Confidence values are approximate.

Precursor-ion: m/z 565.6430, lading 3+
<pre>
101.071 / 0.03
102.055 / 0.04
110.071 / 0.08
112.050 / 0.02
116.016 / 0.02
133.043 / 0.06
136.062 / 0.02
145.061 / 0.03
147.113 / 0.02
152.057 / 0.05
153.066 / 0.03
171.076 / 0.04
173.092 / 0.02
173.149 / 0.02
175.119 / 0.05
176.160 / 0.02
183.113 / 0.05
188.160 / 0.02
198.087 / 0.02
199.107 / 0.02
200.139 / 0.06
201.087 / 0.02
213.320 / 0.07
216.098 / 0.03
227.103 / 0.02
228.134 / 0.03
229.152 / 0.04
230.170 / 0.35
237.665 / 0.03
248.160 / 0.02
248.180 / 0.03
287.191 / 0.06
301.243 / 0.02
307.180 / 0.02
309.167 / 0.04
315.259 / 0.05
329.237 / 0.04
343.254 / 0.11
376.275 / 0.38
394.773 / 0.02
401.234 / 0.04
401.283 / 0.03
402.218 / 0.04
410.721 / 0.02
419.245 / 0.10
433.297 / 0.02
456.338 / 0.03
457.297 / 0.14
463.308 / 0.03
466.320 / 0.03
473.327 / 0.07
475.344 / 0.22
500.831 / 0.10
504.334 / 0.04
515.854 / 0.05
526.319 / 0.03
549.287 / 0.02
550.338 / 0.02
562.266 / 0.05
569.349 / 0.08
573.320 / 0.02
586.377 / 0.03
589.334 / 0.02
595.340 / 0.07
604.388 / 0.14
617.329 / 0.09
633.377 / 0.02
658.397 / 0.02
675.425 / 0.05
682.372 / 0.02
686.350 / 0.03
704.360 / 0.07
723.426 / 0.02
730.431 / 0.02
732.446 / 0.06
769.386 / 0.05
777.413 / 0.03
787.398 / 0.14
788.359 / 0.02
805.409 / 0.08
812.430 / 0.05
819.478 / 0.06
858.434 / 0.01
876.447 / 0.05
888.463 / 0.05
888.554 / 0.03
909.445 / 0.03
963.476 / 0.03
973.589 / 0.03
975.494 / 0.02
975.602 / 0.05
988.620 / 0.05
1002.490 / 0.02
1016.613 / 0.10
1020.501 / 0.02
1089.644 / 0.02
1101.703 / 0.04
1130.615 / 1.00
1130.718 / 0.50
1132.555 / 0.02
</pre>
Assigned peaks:
y1 376.275
y2 475.344
y3 604.388
y4 675.425
y5 732.446
y6 819.478
b1 329.237
b2 457.297
b3 617.329
b4 704.360
b5 805.409
b6 876.447
b7 963.476
b8 1020.501
y3-H2O 586.377
y4-NH3 658.397
y6-H2O 2+ 401.234
b4-H2O 686.350
b5-H2O 787.398
b6-H2O 858.434
b8-H2O 1002.490
a1 301.243
a3 589.334
a5 777.413
internal ASG-H2O 198.087
internal ASG 216.098
immonium Q 101.071
immonium E 102.055
immonium C(cam) 133.043
cleaved tag 230.170
Peptide candidates:
* (+229.16)-VQC(+57.02)STASGAEVK(+229.16): 0.99
Monoisotopic mass: 1693.9075 Da | Matched intensity: 36% | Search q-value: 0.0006 | From protein: Protein phosphatase 1 regulatory subunit 3G (PPP1R3G, B7ZBB8) | Position in protein: 223-234 | Protein's organism: Homo sapiens | Residues whose order the peaks leave open: none

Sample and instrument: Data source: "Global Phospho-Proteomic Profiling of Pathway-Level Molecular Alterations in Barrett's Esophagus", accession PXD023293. Taxon: Homo sapiens. Experimental condition: material: esophageal biopsy; multiplexed: Barrett's esophagus, paired adjacent normal and non-Barrett's control biopsies. Protease for the digest: trypsin. Data acquired on Q Exactive HF-X. Charge deconvolution was applied to those fragments whose charge was readable.